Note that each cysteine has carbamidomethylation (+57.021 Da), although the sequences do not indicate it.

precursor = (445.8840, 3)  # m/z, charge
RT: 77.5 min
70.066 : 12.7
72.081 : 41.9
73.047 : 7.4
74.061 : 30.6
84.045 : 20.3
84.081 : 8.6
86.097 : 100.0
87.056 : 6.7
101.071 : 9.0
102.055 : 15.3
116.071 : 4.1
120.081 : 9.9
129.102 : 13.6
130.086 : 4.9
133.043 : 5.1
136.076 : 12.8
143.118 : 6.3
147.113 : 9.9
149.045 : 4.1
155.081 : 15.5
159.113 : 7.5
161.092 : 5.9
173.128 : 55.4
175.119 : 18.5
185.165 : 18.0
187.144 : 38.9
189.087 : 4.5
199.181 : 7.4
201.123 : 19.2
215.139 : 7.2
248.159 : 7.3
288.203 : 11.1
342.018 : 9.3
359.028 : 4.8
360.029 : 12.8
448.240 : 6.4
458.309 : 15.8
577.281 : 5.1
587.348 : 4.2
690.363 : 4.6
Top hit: TSVEFCGGTHLK
Confidence in the match: 0.60
Other candidates: anything else (confidence 0.40)
Measured neutral mass: 1334.630 Da
Annotated peaks: Imm-V = 72.08, y1^2 = 74.06, Imm-E-18 = 84.05, Imm-K-17 = 84.08, Imm-L/I = 86.10, Imm-E = 102.06, Imm-F = 120.08, y1-18 = 129.10, y1-17 = 130.09, Imm-C(cam) = 133.04, y1 = 147.11, a2 = 161.09, b2 = 189.09

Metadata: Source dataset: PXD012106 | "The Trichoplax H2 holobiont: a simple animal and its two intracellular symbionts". Sampled organism(s): Trichoplax sp. H2. Sample details: material: whole animals. Enzymatic digestion was performed using trypsin. MS instrument: Q Exactive | fragmentation: HCD.